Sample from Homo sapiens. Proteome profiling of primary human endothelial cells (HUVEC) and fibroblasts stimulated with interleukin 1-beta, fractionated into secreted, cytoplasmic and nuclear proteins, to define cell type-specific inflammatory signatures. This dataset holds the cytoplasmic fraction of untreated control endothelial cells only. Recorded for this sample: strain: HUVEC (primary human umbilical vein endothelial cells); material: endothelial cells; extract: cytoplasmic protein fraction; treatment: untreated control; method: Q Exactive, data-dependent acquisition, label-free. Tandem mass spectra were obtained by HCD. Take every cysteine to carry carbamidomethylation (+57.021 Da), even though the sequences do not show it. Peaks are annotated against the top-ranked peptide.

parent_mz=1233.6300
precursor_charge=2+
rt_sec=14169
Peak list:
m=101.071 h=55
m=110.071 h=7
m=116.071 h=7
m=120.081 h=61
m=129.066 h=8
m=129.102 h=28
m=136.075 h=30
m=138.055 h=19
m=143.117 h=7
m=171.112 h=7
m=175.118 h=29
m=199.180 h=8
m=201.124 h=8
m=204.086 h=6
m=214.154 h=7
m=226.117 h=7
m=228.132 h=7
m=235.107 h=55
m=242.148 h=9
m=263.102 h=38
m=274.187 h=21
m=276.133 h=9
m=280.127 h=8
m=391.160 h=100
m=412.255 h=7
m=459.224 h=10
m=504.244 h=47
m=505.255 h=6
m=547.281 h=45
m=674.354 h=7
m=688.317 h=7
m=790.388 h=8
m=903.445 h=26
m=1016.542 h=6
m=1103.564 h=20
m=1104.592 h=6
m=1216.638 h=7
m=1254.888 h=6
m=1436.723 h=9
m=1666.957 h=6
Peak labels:
175.118,y1 +R
274.187,y2 +V
547.281,y5 +SGE
903.445,y8 +LQD
1016.542,y9 +L
1103.564,y10 +S
1216.638,y11 +L
1436.723,y13 +GY
263.102,b2 +DF
391.160,b3 +Q
504.244,b4 +L
674.354,b6 +IG
235.107,a2
143.117,internal IG-CO
171.112,internal IG
201.124,internal LS
214.154,internal QL-CO
242.148,internal QL
276.133,internal FQ
412.255,internal QLIG
101.071,immonium Q
120.081,immonium F
136.075,immonium Y
Matches:
1. DFQLIGIQDGYLSLLQDSGEVR, probability 0.99
Formula: C109H172N28O37
Monoisotopic mass: 2465.2438 Da
Precursor error: +0.7 ppm
Intensity explained: 80%
Bond coverage: 12 of 21